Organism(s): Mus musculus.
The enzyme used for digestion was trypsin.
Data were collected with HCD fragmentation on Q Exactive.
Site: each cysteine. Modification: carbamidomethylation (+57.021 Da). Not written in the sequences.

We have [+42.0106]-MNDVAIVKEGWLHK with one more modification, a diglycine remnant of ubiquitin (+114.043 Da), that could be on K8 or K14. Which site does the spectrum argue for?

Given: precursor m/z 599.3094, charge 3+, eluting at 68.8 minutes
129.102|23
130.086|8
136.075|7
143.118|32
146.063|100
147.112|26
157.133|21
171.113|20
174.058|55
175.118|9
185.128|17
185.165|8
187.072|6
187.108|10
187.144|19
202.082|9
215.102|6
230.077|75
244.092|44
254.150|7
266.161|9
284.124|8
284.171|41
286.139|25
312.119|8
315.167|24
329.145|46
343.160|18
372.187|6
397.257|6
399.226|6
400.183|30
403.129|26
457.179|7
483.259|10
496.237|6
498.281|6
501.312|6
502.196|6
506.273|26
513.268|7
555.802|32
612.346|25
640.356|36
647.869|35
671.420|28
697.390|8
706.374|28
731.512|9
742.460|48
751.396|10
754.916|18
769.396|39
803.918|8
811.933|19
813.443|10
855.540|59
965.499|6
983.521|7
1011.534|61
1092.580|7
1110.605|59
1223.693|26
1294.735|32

Judged by y2 at 284.171, y5 at 640.356 and y6 at 769.396, the fit is to K8 and not to K14. The modification is located at K8, i.e. [+42.0106]-MNDVAIVK[+114.0429]EGWLHK.

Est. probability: 99%
What each peak is:
  146.06 a1
  230.08 ND internal
  1011.53 y7
  1110.61 y8
  174.06 b1
  329.15 NDV internal
  284.17 y2
  769.40 y6
  640.36 y5
  647.87 y10^2+
  1294.74 y10
  555.80 y8^2+
  143.12 VA-CO internal
  400.18 NDVA internal
  1223.69 y9
  506.27 y7^2+
  147.11 y1
  403.13 b3
  612.35 y9^2+
  286.14 DVA internal
  129.10 y1-H2O
  157.13 AI-CO internal
  171.11 VA internal
  811.93 y13^2+
  754.92 y12^2+
  185.13 AI internal
  751.40 y6-H2O
  187.11 DV-CO internal
  202.08 ND-CO internal
  266.16 y2-H2O
  697.39 y11^2+
  130.09 y1-NH3
  1092.58 y8-H2O
  399.23 DVAI internal
  215.10 DV internal
  502.20 b4
  372.19 K[+114.0429]E internal
  187.07 EG internal
  397.26 y3